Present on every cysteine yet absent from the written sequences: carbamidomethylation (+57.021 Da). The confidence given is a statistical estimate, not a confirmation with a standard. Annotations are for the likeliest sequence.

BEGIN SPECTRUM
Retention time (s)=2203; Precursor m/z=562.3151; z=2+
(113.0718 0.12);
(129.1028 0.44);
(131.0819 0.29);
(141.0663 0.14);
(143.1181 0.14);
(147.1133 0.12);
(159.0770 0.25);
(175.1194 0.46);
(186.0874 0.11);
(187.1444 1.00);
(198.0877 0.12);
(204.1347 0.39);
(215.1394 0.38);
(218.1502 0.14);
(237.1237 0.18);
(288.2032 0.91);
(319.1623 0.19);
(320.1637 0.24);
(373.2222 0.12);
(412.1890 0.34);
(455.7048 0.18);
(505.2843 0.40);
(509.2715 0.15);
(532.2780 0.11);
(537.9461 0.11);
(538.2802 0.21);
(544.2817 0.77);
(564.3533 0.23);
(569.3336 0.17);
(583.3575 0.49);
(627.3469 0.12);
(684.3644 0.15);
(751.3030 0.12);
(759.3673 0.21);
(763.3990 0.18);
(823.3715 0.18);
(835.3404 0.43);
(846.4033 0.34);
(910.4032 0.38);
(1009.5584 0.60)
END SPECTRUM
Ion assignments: 175.1194 y1 | 373.2222 y3 | 583.3575 y5 | 143.1181 a2
Likeliest peptide: AVNQQPIPTR - 35%
Neutral mass: 1122.616 Da

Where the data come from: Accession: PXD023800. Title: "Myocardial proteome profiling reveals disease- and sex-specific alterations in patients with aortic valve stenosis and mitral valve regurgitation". Source species: Homo sapiens. Recorded for this sample: run type: pooled QC; method: Q Exactive HF-X, label-free data-dependent acquisition, unfractionated. Enzymatic digestion was performed using trypsin. Fragmented using HCD.